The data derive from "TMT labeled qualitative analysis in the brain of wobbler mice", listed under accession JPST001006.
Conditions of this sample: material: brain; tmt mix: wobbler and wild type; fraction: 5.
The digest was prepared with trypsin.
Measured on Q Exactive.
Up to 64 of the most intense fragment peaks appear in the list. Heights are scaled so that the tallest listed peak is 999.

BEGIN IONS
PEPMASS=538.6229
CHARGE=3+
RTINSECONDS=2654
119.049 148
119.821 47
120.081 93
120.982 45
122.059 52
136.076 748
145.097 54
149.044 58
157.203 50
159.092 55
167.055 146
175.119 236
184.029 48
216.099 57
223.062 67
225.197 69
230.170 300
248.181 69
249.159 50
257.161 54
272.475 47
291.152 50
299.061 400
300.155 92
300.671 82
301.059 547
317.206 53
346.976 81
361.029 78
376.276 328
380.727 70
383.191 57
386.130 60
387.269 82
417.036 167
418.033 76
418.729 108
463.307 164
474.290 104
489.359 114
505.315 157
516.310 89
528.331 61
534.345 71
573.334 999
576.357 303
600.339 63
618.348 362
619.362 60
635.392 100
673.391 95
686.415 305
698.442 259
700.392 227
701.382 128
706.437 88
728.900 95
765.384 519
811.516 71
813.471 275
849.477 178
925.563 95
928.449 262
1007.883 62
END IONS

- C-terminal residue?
  That is arginine (R).

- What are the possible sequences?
  [TMT6plex]-MISGM[Oxidation]YLGEIVR
P(correct): 99%
Close rivals: none

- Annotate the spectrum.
  Y immonium (136.076); y1 (175.119); tag ion (230.170); y2-NH3 (257.161); int LGE (300.155); y3 (387.269); b2 (474.290); y4 (516.310); y5 (573.334); b4-H2O (600.339); b4 (618.348); y6 (686.415); b5-CH4SO (701.382); b5 (765.384); y7 (849.477); b6 (928.449)

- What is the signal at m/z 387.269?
  The peak at m/z 387.269 is assigned to y3, which represents the last 3 residues (IVR), charge 1+.

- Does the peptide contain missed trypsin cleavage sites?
  Missed sites: 0.

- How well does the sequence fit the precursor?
  The error is -3.2 ppm, given a calculated m/z of 538.6246.

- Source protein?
  Hexokinase-3 (Hk3, Q3TRM8), residues 749 to 760; number of other genes with the same peptide: 2.